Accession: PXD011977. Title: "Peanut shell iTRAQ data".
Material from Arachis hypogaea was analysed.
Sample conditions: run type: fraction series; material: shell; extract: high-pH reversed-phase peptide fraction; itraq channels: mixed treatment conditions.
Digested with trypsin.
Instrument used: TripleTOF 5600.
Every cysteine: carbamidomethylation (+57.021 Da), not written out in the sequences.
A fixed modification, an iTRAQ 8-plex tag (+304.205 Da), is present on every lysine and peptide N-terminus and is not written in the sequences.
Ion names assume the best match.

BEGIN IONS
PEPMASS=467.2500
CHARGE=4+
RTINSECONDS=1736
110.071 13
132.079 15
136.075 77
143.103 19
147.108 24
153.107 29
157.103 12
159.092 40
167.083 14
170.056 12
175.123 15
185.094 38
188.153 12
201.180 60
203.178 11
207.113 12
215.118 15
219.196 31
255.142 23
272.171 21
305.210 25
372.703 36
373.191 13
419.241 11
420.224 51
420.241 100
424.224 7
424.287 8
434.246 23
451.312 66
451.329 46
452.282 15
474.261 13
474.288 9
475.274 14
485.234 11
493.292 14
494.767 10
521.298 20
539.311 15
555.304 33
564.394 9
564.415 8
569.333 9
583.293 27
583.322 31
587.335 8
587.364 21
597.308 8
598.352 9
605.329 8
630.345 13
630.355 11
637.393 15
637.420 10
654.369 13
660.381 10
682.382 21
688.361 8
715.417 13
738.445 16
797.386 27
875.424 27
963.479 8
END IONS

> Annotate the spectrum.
{"420.241": "b1", "136.075": "imm Y", "451.312": "y1", "159.092": "imm W", "555.304": "a2", "583.293": "b2", "797.386": "b4", "305.210": "whole tag", "434.246": "y4-H2O++", "682.382": "b3", "738.445": "y3", "637.393": "y2", "654.369": "a3", "963.479": "b6-H2O"}

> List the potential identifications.
* DYVDPSFTWK (0.99)

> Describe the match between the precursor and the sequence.
By calculation the m/z is 467.2528, which means an error of -6.0 ppm.